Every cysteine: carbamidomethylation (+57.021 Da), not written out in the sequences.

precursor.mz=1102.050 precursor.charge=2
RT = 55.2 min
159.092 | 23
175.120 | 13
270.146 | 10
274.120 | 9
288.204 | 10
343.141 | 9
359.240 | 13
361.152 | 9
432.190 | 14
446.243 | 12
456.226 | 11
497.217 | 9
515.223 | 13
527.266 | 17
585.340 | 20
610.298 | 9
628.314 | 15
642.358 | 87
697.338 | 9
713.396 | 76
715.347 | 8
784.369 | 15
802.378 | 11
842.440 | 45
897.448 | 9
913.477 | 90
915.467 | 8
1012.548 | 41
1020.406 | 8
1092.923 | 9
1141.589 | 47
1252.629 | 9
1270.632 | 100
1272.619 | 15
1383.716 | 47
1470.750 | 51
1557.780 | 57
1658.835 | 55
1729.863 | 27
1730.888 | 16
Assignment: LSSWATSSIEEVAEAGPEALR
Probability correct: 0.99
PTMs: none
Formula: C95H151N25O35
Monoisotopic mass: 2202.0804 Da
Backbone bonds with an ion: 16 of 20
Protein: 2-Hydroxyacid oxidase 1 (HAO1, Q9UJM8)
Location: 107-127
Precursor neutral mass: 2202.085 Da
Order not fixed by the main ion series: L1-W4, P17-E18
Labelled peaks:
ion	m/z
y1	175.12
y2	288.20
y3	359.24
y5	585.34
y6	642.36
y7	713.40
y8	842.44
y9	913.48
y10	1012.55
y11	1141.59
y12	1270.63
y13	1383.72
y14	1470.75
y15	1557.78
y16	1658.84
y17	1729.86
y12-H2O	1252.63
b3-H2O	270.15
b4-H2O	456.23
b5-H2O	527.27
b6-H2O	628.31
b7-H2O	715.35
b8-H2O	802.38
b9-H2O	915.47
b12-H2O	1272.62
internal SW	274.12
internal SSW-H2O	343.14
internal SSW	361.15
internal SSWA	432.19
imm(W)	159.09

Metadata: Source organism: Homo sapiens. Fragmentation method: HCD.